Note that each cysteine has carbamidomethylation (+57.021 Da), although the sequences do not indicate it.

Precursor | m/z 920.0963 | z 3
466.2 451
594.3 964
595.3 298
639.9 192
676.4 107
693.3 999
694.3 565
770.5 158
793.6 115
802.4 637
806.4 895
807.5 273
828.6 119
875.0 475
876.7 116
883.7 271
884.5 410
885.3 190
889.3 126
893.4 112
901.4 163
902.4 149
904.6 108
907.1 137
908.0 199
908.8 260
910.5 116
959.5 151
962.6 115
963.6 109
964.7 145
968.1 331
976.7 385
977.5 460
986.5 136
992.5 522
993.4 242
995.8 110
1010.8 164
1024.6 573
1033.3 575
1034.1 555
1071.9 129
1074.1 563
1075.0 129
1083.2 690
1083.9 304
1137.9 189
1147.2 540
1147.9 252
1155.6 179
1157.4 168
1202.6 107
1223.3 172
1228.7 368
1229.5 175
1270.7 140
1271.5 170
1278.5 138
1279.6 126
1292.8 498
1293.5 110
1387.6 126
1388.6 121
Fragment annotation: y3 = 466.2, y4 = 594.3, y5 = 693.3, y6 = 806.4, y7 = 992.5, y8 = 1155.6, y9 = 1270.7, y18(2+) = 1157.4, y19(2+) = 1223.3, b10 = 1202.6, b12 = 1387.6, b14(2+) = 802.4, b16(2+) = 976.7, b17(2+) = 1033.3, b18(2+) = 1083.2, b19(2+) = 1147.2, b20(2+) = 1228.7, b21(2+) = 1292.8, y5-NH3 = 676.4, b14-H2O(2+) = 793.6, b15-H2O(2+) = 875.0, b16-H2O(2+) = 968.1, b17-H2O(2+) = 1024.6, b18-H2O(2+) = 1074.1, y4+i = 595.3, y6+i = 807.5, y7+i = 993.4, b12+i = 1388.6
Match: LAEMEQQKEDGQTDYWLVQYQR
Match confidence: 0.99
Not ruled out: nothing close
Modifications: none
Formula: C120H180N32O41S
Error: -1.2 ppm
Bonds covered: 13 of 21
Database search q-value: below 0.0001
Order taken from the database: L1-E3, E5-D10, G11-Q12

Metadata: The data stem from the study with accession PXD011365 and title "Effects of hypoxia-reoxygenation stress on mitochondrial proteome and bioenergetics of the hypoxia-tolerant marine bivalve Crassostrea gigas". Species sampled: Magallana gigas. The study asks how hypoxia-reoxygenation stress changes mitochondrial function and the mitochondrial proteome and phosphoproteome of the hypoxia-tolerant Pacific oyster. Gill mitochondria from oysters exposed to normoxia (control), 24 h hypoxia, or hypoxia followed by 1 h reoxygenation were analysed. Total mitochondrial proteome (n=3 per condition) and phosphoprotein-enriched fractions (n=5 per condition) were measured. Recorded for this sample: material: gill mitochondria; extract: phosphoprotein-enriched mitochondrial proteins. Cleavage enzyme: trypsin. The peptide ions were fragmented by CID. The fragment scans are low resolution (about ±0.5 m/z).